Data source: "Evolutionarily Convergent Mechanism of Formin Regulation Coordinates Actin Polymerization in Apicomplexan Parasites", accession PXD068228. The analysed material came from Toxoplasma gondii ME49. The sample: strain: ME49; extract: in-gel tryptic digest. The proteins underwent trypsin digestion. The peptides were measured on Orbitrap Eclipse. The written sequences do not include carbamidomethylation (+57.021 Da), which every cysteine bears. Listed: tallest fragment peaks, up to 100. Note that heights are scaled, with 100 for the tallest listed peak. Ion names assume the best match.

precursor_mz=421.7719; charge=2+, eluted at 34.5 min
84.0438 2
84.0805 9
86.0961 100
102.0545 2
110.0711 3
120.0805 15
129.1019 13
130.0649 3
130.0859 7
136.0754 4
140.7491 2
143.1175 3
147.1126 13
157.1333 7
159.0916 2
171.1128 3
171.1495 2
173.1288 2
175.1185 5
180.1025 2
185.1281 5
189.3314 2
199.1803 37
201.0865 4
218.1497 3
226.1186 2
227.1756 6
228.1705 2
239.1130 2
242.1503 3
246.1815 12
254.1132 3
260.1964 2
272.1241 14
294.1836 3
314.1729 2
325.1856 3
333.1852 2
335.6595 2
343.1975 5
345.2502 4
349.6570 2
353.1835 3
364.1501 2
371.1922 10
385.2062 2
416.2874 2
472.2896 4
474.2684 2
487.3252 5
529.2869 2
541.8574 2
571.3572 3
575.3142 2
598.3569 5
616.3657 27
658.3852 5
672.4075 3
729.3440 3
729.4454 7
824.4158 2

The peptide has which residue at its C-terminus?
Lysine [K].

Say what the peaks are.
147.1126 [y1+ +K] | 246.1815 [y2+ +V] | 345.2502 [y3+ +V] | 416.2874 [y4+ +A] | 487.3252 [y5+ +A] | 616.3657 [y6+ +E] | 729.4454 [y7+ +I] | 227.1756 [b2+ +LI] | 129.1019 [y1-H2O+] | 130.0859 [y1-NH3+] | 228.1705 [y2-H2O+] | 598.3569 [y6-H2O+] | 199.1803 [a2+] | 143.1175 [internal AV-CO] | 171.1128 [internal AV] | 201.0865 [internal EA] | 242.1503 [internal AAV] | 254.1132 [internal EAA-H2O] | 272.1241 [internal EAA] | 314.1729 [internal IEA] | 371.1922 [internal EAAV] | 385.2062 [internal IEAA] | 84.0438 [immonium E-H2O] | 84.0805 [immonium K-NH3] | 86.0961 [immonium L/I] | 102.0545 [immonium E]

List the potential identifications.
* LIEAAVVK (0.99)